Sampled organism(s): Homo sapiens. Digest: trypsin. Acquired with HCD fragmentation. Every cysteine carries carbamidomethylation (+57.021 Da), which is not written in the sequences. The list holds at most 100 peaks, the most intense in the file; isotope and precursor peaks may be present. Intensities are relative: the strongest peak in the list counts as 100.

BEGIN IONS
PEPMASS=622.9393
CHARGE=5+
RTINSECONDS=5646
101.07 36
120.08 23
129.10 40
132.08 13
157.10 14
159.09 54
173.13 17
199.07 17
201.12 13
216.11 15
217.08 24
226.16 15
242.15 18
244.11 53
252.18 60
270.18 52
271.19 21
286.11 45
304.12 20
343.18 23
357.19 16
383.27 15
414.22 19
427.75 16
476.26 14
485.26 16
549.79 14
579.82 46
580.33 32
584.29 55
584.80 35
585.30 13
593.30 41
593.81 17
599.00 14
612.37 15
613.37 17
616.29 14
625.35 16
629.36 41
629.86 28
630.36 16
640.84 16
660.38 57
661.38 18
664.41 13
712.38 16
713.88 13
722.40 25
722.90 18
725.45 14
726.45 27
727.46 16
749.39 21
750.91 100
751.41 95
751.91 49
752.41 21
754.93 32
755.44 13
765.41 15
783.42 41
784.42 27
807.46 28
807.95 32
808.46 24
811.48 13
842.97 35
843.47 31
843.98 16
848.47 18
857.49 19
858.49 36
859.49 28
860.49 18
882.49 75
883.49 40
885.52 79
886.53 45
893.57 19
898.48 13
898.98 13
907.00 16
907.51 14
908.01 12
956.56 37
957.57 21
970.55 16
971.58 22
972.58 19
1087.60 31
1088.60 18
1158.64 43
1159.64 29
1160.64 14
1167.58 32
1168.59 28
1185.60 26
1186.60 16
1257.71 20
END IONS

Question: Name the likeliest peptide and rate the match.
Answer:
#1 LFNHLSAVSESIQALGWVAMAPKPGPYVK (firm, 99%)

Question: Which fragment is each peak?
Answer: [(101.07, "imm. Q"), (120.08, "imm. F"), (129.10, "y1-H2O"), (159.09, "imm. W"), (173.13, "internal-LS-CO"), (199.07, "internal-SE-H2O"), (201.12, "internal-LS"), (216.11, "internal-GW-CO"), (217.08, "internal-SE"), (226.16, "internal-PK"), (242.15, "internal-IQ"), (244.11, "internal-GW"), (286.11, "internal-SES-H2O"), (304.12, "internal-SES"), (343.18, "internal-GWV"), (357.19, "b3-H2O"), (414.22, "internal-GWVA"), (476.26, "b9-H2O++"), (485.26, "b9++"), (549.79, "b10++"), (579.82, "y11++"), (580.33, "y11++ isotope"), (584.29, "b11-H2O++"), (584.80, "b11-H2O++ isotope"), (585.30, "b11-H2O++ 2nd isotope"), (593.30, "b11++"), (593.81, "b11++ isotope"), (625.35, "b5"), (629.36, "y12++"), (629.86, "y12++ isotope"), (630.36, "y12++ 2nd isotope"), (640.84, "b12-H2O++"), (660.38, "y6"), (661.38, "y6 isotope"), (712.38, "b6"), (713.88, "b13++"), (722.40, "y13++"), (722.90, "y13++ isotope"), (749.39, "b14++"), (750.91, "y14++"), (751.41, "y14++ isotope"), (751.91, "y14++ 2nd isotope"), (752.41, "y14++ 3rd isotope"), (765.41, "b7-H2O"), (783.42, "b7"), (784.42, "b7 isotope"), (807.46, "y15++"), (807.95, "y15++ isotope"), (808.46, "y15++ 2nd isotope"), (842.97, "y16++"), (843.47, "y16++ isotope"), (843.98, "y16++ 2nd isotope"), (882.49, "b8"), (883.49, "b8 isotope"), (885.52, "y8"), (886.53, "y8 isotope"), (898.48, "y17-NH3++"), (898.98, "y17-NH3++ isotope"), (907.00, "y17++"), (956.56, "y9"), (957.57, "y9 isotope"), (1087.60, "y10"), (1088.60, "y10 isotope"), (1158.64, "y11"), (1159.64, "y11 isotope"), (1160.64, "y11 2nd isotope"), (1167.58, "b11-H2O"), (1168.59, "b11-H2O isotope"), (1185.60, "b11"), (1186.60, "b11 isotope"), (1257.71, "y12")]

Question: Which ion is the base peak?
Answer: The ion y14++ gives the peak at m/z 750.91; it corresponds to the last 14 residues (GWVAMAPKPGPYVK), charge 2+.

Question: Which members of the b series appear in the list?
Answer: b5, b6, b7, b8, b9, b10, b11, b13 and b14.

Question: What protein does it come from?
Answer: Adenylyl cyclase-associated protein 1 (CAP1, Q01518), residues 127 to 155.

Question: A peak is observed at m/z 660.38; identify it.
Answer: You are looking at y6 at m/z 660.38, which corresponds to the last 6 residues (PGPYVK), charge 1+.